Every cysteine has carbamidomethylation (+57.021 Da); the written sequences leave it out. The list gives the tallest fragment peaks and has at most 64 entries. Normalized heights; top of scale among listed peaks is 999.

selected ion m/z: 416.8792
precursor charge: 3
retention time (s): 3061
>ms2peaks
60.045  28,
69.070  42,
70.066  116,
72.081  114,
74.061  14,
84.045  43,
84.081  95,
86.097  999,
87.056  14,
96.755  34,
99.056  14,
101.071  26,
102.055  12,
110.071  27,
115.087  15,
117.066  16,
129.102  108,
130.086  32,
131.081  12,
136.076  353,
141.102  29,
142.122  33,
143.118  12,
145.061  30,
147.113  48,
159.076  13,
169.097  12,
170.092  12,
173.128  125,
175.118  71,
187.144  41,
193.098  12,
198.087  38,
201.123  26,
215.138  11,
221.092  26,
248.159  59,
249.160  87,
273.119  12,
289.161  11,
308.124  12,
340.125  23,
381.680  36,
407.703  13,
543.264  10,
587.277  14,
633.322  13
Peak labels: y1 +K (147.113) | y1^2+ (74.061) | y2 +T (248.159) | y5 +SHD (587.277) | y1-18 (129.102) | y1-17 (130.086) | a2 (249.160) | internal-GS-28 (117.066) | internal-SA-28 (131.081) | internal-GS (145.061) | internal-SA (159.076) | internal-IS-28 (173.128) | internal-YG-28 (193.098) | internal-IS (201.123) | internal-YG (221.092) | internal-GSAG (273.119) | internal-YGS (308.124) | internal-SHD (340.125) | imm. S (60.045) | imm. K-17 (84.081) | imm. L/I (86.097) | imm. H (110.071) | imm. Y (136.076)
Possible peptides:
  IYGSAGISHDTK [very likely, 90%]
Modified residues: none; Chemical formula: C54H85N15O19; Backbone bonds with an ion: 3 of 11; Order not fixed by the main ion series: I1-I7, S8-D10

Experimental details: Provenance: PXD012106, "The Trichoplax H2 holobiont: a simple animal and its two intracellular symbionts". Species of origin: Trichoplax sp. H2. Recorded for this sample: material: whole animals. Protease used: trypsin. Acquisition: HCD on Q Exactive.